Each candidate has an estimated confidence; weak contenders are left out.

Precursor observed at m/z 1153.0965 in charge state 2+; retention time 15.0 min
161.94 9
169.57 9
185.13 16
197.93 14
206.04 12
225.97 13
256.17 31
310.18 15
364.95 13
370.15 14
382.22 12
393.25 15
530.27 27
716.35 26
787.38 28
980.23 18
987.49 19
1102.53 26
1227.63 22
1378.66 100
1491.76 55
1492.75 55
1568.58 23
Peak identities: b2 at 185.13, b3 at 256.17, y2 at 310.18, y4 at 530.27, y5 at 716.35, y6 at 787.38, y8 at 987.49, y9 at 1102.53, y11 at 1378.66, y12 at 1491.76
Peptide candidates: {"ALALDSGSVLYLDSLAWGYYK": "99%"}
Modified residues: none
Calculated mass: 2304.1678 Da
Backbone bonds with an ion: 10 of 20
Measured neutral mass: 2304.178 Da
Order taken from the database: A1-L2, L4-V9, Y11-L12, S14-L15, G18-Y19, Y20-K21

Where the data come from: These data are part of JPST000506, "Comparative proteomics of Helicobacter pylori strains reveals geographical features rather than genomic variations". Experimental condition: organism: Helicobacter pylori. The protein sample was treated with trypsin for digestion.